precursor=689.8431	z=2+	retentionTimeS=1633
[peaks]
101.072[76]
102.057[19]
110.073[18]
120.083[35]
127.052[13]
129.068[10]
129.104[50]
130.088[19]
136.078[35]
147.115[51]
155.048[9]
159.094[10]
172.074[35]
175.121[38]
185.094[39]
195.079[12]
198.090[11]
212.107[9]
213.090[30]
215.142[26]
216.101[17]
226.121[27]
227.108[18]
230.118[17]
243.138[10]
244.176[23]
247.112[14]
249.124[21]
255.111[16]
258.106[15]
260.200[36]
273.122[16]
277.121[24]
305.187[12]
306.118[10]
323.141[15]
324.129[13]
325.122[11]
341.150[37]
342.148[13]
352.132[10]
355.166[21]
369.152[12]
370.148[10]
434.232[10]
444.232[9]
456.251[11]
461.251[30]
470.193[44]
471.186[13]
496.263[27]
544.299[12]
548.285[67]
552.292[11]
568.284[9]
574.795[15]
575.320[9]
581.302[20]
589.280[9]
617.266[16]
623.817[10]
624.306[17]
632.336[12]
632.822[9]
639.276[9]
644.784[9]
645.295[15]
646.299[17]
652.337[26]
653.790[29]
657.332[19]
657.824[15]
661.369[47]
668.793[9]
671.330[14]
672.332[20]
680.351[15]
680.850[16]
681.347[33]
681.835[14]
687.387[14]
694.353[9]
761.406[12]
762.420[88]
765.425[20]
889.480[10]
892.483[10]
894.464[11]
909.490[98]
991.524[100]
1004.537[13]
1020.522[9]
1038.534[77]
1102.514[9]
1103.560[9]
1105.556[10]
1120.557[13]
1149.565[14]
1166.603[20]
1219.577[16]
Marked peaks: Q immonium at 101.072, E immonium at 102.057, F immonium at 120.083, y1 at 175.121, a2 at 185.094, b2-H2O at 195.079, b2 at 213.090, b3-H2O at 323.141, b3 at 341.150, PQE internal at 355.166, y4 at 461.251, b4 at 470.193, y5 at 548.285, y10-H2O(2+) at 574.795, b5 at 617.266, y11-NH3(2+) at 623.817, y6 at 661.369, y7 at 762.420, y8 at 909.490, y9-H2O at 1020.522, y9 at 1038.534, y10-NH3 at 1149.565, y10 at 1166.603
Likeliest peptide: DPQEFTLSGTQR
Confidence: almost certain
Mods: none; Theoretical neutral mass: 1377.6525 Da; Intensity explained: 39%; Backbone bonds with an ion: 8 of 11; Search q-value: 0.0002; Protein match: Tenascin (TNC, P24821); Position in protein: 1571-1582; Species: Homo sapiens; Termini: one end was not made by the enzyme

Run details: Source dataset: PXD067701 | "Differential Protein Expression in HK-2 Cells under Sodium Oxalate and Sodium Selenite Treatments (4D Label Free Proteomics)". The sample was sourced from Homo sapiens. Experimental condition: strain: HK-2; material: cells; treatment: sodium oxalate. The sample was digested using trypsin. For these measurements the instrument was Q Exactive and fragmentation was done by HCD.